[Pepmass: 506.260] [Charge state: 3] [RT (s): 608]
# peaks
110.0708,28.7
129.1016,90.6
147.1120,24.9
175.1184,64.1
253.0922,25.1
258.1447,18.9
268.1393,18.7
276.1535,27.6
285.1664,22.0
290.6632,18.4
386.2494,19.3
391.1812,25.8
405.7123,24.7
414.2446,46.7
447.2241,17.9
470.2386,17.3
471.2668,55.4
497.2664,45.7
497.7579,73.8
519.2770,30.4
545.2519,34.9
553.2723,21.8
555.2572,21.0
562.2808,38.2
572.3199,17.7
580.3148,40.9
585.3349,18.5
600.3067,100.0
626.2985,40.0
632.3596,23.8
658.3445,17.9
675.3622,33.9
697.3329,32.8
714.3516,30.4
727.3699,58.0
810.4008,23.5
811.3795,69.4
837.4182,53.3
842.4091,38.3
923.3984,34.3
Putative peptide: RGSIGENQIK[Carbamyl]DEK
How sure: high, 90%
Modifications: carbamylation on K10
Elemental formula: C61H105N21O24
Calculated mass: 1515.7641 Da
Bonds covered: 9 of 12
Organism: Homo sapiens
Order not shown by the fragments: R1-I4
Identified fragments: y1-H2O = 129.1016, y1 = 147.1120, y2-H2O = 258.1447, y2 = 276.1535, a4 = 386.2494, y3 = 391.1812, b4 = 414.2446, b5 = 471.2668, y4-NH3 = 545.2519, y4 = 562.2808, b6 = 600.3067, y5-NH3 = 658.3445, y5 = 675.3622, b7 = 714.3516, b8 = 842.4091

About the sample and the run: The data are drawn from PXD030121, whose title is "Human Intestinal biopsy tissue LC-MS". Organism(s): Homo sapiens. The sample: material: colon biopsy tissue; clinical group: severe ulcerative colitis; treatment: none (no infliximab history). Peptides were produced with trypsin as the protease. The spectra come from Orbitrap Exploris 480, and fragmentation was by HCD.